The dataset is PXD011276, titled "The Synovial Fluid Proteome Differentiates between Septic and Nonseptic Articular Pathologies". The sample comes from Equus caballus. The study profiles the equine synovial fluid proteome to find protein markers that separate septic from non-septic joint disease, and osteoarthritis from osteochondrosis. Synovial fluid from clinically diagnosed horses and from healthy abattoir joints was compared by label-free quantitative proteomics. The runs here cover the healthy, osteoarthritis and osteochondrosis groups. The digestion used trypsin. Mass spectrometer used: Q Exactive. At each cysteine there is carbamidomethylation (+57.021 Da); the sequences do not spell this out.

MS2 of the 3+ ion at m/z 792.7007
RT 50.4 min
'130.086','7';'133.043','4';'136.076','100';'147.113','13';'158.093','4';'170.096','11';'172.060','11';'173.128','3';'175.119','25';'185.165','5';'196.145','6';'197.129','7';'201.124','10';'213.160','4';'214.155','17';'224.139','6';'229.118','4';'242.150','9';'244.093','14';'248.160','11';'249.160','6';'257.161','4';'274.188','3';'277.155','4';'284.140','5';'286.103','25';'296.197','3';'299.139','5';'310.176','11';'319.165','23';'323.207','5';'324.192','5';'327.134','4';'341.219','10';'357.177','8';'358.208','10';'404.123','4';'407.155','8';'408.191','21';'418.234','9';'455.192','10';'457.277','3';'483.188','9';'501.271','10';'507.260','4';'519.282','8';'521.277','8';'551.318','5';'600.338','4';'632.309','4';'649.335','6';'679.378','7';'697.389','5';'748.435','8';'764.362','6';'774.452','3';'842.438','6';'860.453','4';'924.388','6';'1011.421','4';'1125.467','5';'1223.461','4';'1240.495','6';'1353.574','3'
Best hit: QIVIDQYYLDNSCDQLCTK, 0.99
Modifications: only the fixed ones
Elemental formula: C101H158N26O36S2
Explained intensity: 64%
Backbone bonds with an ion: 15 of 18
Neutral mass: 2375.080 Da
Peak labels: y_1-NH3 130.086; imm. C(cam) 133.043; imm. Y 136.076; y_1 147.113; internal IV-CO 185.165; internal ID-CO 201.124; internal IV 213.160; a_2 214.155; b_2-H2O 224.139; internal ID 229.118; b_2 242.150; internal DQ 244.093; y_2 248.160; internal YL-CO 249.160; internal YL 277.155; internal YY-CO 299.139; b_3-H2O 323.207; b_3-NH3 324.192; internal YY 327.134; b_3 341.219; internal IDQ 357.177; internal CDQ 404.123; internal DQY 407.155; y_3 408.191; internal QYY 455.192; y_4 521.277; b_5-H2O 551.318; y_5-NH3 632.309; y_5 649.335; b_6-H2O 679.378; b_6 697.389; y_6 764.362; b_7-H2O 842.438; b_7 860.453; y_7 924.388; y_8 1011.421; y_9 1125.467; y_10-NH3 1223.461; y_10 1240.495; y_11 1353.574